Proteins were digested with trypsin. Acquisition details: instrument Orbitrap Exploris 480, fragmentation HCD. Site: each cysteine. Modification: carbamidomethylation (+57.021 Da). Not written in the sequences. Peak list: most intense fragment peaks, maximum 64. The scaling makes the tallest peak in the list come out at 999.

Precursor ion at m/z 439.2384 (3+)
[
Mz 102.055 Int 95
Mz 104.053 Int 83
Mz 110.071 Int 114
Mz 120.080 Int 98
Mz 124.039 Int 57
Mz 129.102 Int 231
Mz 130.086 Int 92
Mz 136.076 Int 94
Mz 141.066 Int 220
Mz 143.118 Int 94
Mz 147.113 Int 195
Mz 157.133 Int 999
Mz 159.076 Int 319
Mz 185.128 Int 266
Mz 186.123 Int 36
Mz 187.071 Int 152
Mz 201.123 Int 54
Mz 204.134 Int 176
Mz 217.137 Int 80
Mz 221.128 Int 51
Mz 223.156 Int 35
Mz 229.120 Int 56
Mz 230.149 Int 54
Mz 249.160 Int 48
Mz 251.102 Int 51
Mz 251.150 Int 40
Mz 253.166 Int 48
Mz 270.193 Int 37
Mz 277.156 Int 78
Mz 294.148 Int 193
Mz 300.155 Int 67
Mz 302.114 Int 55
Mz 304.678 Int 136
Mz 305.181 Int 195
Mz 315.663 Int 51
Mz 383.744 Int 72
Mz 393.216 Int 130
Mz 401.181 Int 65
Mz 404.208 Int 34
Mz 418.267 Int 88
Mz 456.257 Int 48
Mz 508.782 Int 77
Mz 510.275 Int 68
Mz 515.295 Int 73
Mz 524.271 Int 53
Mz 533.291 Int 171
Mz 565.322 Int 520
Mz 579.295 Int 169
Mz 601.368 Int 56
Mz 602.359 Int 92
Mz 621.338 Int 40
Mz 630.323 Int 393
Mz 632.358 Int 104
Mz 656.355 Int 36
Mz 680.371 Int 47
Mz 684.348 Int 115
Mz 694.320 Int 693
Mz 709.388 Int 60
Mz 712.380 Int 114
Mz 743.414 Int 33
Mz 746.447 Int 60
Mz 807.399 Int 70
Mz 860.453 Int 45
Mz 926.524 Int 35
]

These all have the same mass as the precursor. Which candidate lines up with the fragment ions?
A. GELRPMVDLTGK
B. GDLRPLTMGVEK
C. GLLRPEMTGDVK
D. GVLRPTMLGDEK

Candidate A, GELRPMVDLTGK. Matched b and y ion counts: 14 for A, 1 for B, 1 for C and 1 for D.

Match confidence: high, 99%
Identified fragments: 565.322 [y10++]; 159.076 [a2]; 129.102 [y1-H2O]; 147.113 [y1]; 305.181 [y3]; 204.134 [y2]; 533.291 [y5]; 187.071 [b2]; 684.348 [b6]; 632.358 [y6]; 102.055 [E immonium]; 130.086 [y1-NH3]; 418.267 [y4]; 104.053 [M immonium]; 277.156 [b5++]; 508.782 [y9++]; 300.155 [b3]; 201.123 [y4-NH3++]; 456.257 [b4]; 860.453 [y8]; 186.123 [y2-H2O]; 656.355 [a6]